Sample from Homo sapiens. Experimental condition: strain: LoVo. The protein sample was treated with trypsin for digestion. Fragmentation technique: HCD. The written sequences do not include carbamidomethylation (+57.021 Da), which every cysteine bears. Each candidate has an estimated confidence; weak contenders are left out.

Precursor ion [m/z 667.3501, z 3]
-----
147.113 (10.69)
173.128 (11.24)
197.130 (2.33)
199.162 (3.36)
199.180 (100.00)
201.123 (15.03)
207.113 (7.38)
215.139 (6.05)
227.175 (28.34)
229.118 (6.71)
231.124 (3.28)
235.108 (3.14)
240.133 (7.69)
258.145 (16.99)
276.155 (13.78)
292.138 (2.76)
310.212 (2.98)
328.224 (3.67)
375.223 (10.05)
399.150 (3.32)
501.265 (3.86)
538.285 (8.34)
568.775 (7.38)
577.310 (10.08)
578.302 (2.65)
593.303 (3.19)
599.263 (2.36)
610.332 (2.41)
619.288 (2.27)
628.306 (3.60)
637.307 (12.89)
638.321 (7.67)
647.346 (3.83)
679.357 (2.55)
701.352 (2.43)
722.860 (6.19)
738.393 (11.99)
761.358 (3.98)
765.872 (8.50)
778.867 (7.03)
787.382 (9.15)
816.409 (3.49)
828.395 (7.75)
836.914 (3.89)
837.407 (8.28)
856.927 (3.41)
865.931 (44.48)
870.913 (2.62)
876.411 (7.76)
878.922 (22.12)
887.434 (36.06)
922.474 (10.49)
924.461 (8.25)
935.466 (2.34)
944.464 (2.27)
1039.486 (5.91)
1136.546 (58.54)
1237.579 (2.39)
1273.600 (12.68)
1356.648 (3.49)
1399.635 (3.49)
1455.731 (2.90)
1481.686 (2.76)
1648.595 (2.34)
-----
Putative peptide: IITVEK[Carbamyl]HPDADSLYVEK (85%) / [Carbamyl]-IITVEKHPDADSLYVEK (10%)
Calculated monoisotopic mass: 1999.0262 Da
Mass error: +1.1 ppm
Explained intensity: 72%
Cleavages seen: 13 of 16
Source protein: Tyrosine--tRNA ligase, cytoplasmic (YARS1, P54577)
Protein positions: 375-391
Protein's organism: Homo sapiens
Order not shown by the fragments: A10-D11, S12-L13
Annotation for the first candidate:
m/z 147.113: y1+
m/z 173.128: TV-CO internal
m/z 197.130: IT-H2O internal
m/z 199.180: a2+
m/z 201.123: TV internal
m/z 215.139: IT internal
m/z 227.175: b2+
m/z 229.118: VE internal
m/z 258.145: y2-H2O+
m/z 276.155: y2+
m/z 310.212: b3-H2O+
m/z 328.224: b3+
m/z 375.223: y3+
m/z 399.150: PDAD internal
m/z 501.265: TVEK[Carbamyl] internal
m/z 538.285: y4+
m/z 568.775: y10++
m/z 599.263: PDADSL internal
m/z 628.306: y11-H2O++
m/z 637.307: y11++
m/z 722.860: y12++
m/z 738.393: y6+
m/z 778.867: y13-NH3++
m/z 787.382: y13++
m/z 828.395: y14-NH3++
m/z 836.914: y14++
m/z 878.922: y15-NH3++
m/z 887.434: y15++
m/z 924.461: y8+
m/z 935.466: y16-NH3++
m/z 1039.486: y9+
m/z 1136.546: y10+
m/z 1273.600: y11+